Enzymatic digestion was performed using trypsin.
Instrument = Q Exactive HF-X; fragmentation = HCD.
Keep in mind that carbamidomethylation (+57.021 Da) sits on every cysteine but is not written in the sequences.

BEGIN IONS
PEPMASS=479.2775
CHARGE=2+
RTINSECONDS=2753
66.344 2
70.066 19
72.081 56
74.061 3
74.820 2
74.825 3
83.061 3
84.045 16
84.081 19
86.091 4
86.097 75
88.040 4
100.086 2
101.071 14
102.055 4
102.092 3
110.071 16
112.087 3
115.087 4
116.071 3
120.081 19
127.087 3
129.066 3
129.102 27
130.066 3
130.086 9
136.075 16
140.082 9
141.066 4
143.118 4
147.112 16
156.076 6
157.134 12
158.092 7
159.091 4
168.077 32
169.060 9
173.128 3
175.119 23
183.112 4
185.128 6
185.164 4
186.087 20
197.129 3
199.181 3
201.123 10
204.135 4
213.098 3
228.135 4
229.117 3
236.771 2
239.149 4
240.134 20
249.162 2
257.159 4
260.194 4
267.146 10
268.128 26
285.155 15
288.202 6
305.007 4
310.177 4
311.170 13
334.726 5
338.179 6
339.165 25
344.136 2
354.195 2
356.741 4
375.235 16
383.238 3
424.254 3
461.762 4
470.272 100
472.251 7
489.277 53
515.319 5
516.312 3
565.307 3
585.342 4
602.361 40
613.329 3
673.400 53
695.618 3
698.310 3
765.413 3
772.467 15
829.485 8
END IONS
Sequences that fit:
- QGVALNSLR [confident, 99%]
Modifications: none
Calculated mass: 956.5403 Da
Precursor mass error: +0.1 ppm
Explained intensity: 67%
Order taken from the database: none
Ions assigned:
470.27  precursor-H2O^2
86.10  Imm-L/I
72.08  Imm-V
673.40  y6
489.28  y4
602.36  y5
168.08  b2-H2O
268.13  b3-NH3
339.17  b4-NH3
175.12  y1
186.09  b2
84.05  Imm-Q-NH3
375.24  y3
772.47  y7
285.16  b3
101.07  a1
157.13  internal AL-CO
267.15  b3-H2O
201.12  internal SL
169.06  b2-NH3
829.49  y8
158.09  a2
472.25  y4-NH3
338.18  b4-H2O
185.13  internal AL
288.20  y2
257.16  a3
183.11  internal SL-H2O
228.14  internal LN
112.09  Imm-R-NH3
565.31  b6-H2O
173.13  internal SL-CO